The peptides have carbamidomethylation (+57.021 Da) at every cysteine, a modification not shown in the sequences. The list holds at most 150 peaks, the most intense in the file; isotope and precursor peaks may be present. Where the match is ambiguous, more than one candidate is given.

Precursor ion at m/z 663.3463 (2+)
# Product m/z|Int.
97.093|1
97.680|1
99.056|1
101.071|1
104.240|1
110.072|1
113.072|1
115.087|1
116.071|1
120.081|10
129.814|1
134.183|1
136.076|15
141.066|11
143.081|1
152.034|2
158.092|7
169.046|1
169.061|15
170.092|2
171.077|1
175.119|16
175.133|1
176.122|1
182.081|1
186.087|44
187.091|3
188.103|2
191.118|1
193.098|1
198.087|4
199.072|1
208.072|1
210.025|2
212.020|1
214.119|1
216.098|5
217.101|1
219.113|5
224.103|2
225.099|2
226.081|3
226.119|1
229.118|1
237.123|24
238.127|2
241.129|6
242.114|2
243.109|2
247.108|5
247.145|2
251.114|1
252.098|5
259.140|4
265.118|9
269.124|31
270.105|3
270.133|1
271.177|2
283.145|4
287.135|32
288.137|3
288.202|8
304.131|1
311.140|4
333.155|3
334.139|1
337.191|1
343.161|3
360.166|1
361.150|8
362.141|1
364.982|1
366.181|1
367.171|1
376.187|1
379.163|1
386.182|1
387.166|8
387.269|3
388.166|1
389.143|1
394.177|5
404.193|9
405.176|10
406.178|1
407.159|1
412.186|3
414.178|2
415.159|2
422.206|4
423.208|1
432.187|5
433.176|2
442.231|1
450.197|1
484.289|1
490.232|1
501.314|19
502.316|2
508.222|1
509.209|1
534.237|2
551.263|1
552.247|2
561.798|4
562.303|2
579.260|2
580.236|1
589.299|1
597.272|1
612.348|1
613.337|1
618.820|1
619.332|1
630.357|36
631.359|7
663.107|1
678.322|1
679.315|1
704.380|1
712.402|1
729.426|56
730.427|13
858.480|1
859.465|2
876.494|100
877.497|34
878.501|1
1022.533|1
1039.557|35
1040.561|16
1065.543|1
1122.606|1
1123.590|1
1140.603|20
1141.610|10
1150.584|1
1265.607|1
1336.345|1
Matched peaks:
* 175.119 = y1+
* 288.202 = y2+
* 387.269 = y3+
* 501.314 = y4+
* 630.357 = y5+
* 729.426 = y6+
* 876.494 = y7+
* 1039.557 = y8+
* 1140.603 = y9+
* 186.087 = b2+
* 287.135 = b3+
* 450.197 = b4+
* 597.272 = b5+
* 271.177 = y2-NH3+
* 484.289 = y4-NH3+
* 612.348 = y5-H2O+
* 712.402 = y6-NH3+
* 858.480 = y7-H2O+
* 859.465 = y7-NH3+
* 1022.533 = y8-NH3+
* 561.798 = y9-H2O++
* 618.820 = y10-H2O++
* 169.061 = b2-NH3+
* 269.124 = b3-H2O+
* 270.105 = b3-NH3+
* 432.187 = b4-H2O+
* 433.176 = b4-NH3+
* 579.260 = b5-H2O+
* 580.236 = b5-NH3+
* 678.322 = b6-H2O+
* 679.315 = b6-NH3+
* 158.092 = a2+
* 259.140 = a3+
* 422.206 = a4+
* 188.103 = internal-NT-CO
* 198.087 = internal-NT-H2O
* 214.119 = internal-NV
* 216.098 = internal-NT
* 229.118 = internal-VE
* 237.123 = internal-TY-CO
* 247.108 = internal-TY-H2O
* 247.145 = internal-FV
* 265.118 = internal-TY
* 283.145 = internal-YF-CO
* 311.140 = internal-YF
* 343.161 = internal-VEN
* 361.150 = internal-NTY-H2O
* 376.187 = internal-FVE
* 379.163 = internal-NTY
* 394.177 = internal-TYF-H2O
* 412.186 = internal-TYF
* 442.231 = internal-VENV
* 490.232 = internal-FVEN
* 120.081 = imm F
* 136.076 = imm Y
* 176.122 = y1+ isotope
* 187.091 = b2+ isotope
* 217.101 = internal-NT isotope
* 238.127 = internal-TY-CO isotope
* 288.137 = b3+ isotope
* 423.208 = a4+ isotope
* 502.316 = y4+ isotope
* 562.303 = y9-H2O++ isotope
* 631.359 = y5+ isotope
* 730.427 = y6+ isotope
* 877.497 = y7+ isotope
* 878.501 = y7+ 2nd isotope
* 1040.561 = y8+ isotope
* 1141.610 = y9+ isotope
Assignment: ANTYFVENVLR
Confidence: near certain, 99%
PTMs: none
Formula: C60H92N16O18
Calculated monoisotopic mass: 1324.6776 Da
Precursor mass error: +0.4 ppm
Intensity explained: 84%
Bonds covered: 9 of 10
Protein match: Uncharacterized protein (LtaPh_2409100, A0A640KI98)
Position in protein: 577-587
Neutral mass: 1324.678 Da
Residues the ladder does not order: A1-N2

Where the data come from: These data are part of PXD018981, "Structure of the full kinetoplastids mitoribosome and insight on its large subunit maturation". Species listed for the study: Leishmania tarentolae and Trypanosoma cruzi cruzi. Protease: trypsin. Instrument of acquisition: Q Exactive.